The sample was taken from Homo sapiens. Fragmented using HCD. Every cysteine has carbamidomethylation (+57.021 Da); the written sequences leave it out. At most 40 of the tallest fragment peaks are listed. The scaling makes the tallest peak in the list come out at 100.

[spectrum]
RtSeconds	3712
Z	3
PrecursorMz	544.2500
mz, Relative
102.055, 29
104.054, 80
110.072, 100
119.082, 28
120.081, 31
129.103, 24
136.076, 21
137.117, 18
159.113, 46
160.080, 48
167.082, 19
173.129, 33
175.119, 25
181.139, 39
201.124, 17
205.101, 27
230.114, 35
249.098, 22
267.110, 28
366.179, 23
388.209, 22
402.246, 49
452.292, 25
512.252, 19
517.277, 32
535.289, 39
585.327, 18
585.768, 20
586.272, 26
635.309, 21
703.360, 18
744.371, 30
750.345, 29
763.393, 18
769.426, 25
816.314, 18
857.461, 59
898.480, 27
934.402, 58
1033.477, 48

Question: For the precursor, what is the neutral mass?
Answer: 1629.728 Da, i.e. (m/z − 1.00728) × 3.

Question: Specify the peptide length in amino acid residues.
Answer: A total of 14 residues.

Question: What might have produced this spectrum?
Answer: MTVEHVECQDAGVR [confident]

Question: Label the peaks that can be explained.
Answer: y1+ at 175.12, y4+ at 402.25, y5+ at 517.28, y8+ at 934.40, y9+ at 1033.48, y10++ at 585.77, y13++ at 750.35, a2+ at 205.10, int(VEH) at 366.18, E immonium at 102.06, M immonium at 104.05, H immonium at 110.07, y10++ isotope at 586.27

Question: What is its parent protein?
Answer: Zinc finger protein 668 (ZNF668, Q96K58), residues 479 to 492.

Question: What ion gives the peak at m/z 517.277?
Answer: The peak at m/z 517.277 is y5+: the last 5 residues (DAGVR), charge 1+.

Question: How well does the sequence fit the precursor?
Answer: The calculated m/z equals 544.2486; accordingly, the error equals +2.6 ppm.

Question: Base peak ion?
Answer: Ion: H immonium. m/z: 110.072. Corresponds to the immonium ion of histidine.